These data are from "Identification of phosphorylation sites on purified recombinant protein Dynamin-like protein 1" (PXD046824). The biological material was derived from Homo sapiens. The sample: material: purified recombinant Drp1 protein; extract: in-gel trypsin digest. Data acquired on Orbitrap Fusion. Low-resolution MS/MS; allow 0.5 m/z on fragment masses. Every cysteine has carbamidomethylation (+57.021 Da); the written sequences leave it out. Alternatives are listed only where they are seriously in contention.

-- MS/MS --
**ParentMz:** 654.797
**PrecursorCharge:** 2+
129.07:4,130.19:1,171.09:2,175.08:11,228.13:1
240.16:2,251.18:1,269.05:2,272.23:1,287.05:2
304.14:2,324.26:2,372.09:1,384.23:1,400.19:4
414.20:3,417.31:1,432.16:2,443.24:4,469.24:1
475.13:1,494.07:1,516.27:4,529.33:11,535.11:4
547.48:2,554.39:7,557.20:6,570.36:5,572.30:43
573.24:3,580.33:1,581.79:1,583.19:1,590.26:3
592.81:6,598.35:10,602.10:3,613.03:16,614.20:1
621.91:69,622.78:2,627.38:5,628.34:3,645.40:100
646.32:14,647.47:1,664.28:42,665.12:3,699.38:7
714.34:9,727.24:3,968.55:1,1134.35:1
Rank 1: ANDAPELT[Phospho]IER
Estimated confidence: confident, 99%
Mods: phosphorylation on T8
Elemental formula: C51H86N15O23P
Share of listed intensity explained: 29%
Precursor neutral mass: 1307.579 Da
Fragment assignments:
y1 175.08
y3-NH3 400.19
y4 or b6 598.35
p-H2O++ 645.40